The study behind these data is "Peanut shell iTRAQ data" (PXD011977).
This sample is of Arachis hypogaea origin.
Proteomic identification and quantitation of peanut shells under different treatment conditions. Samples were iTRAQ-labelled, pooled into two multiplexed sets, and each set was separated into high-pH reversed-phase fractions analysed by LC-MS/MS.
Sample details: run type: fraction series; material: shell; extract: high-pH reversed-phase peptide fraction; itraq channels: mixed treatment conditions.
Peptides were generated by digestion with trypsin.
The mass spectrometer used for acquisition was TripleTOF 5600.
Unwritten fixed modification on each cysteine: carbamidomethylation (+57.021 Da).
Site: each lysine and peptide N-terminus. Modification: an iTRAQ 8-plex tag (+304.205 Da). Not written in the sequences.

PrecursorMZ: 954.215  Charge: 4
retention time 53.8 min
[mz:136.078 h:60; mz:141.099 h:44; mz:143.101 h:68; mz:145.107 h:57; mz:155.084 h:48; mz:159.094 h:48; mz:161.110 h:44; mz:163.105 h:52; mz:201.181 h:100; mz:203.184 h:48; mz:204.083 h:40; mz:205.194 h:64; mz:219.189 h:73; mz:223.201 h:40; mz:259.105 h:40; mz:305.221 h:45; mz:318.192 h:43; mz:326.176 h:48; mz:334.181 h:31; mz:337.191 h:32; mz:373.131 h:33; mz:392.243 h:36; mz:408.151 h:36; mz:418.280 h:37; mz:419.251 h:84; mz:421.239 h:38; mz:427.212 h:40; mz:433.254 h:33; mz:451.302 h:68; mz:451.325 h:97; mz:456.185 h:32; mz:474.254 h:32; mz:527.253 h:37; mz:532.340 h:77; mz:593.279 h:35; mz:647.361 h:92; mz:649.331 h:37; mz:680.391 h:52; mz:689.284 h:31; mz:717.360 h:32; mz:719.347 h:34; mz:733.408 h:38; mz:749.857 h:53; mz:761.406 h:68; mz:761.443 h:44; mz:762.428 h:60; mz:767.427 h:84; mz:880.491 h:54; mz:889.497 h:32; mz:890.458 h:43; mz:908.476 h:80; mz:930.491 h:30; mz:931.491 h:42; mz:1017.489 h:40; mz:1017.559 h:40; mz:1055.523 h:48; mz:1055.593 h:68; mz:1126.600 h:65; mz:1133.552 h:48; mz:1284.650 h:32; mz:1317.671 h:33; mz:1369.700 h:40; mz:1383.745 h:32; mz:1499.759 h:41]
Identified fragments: 136.078 (imm. Y), 373.131 (ENE internal), 419.251 (b1), 433.254 (HVVP internal), 451.325 (y1), 532.340 (b2), 647.361 (b3), 680.391 (y3), 733.408 (y11-17^2), 761.406 (b4), 767.427 (y4), 880.491 (a5), 890.458 (b5-18), 908.476 (b5), 930.491 (y5), 1017.489 (y6), 1055.523 (b6), 1126.600 (b7), 1284.650 (y9), 1369.700 (b9), 1383.745 (y10)
ID: NIDNFFAENEMLAFSM[Oxidation]HVVPGISYSNDK
Match confidence: 50%
Not ruled out: NIDNFFAENEM[Oxidation]LAFSMHVVPGISYSNDK (prob. 45%)
Protein: Catalase (Ahy_A08g037744, A0A445BRP0); Neutral mass: 3812.831 Da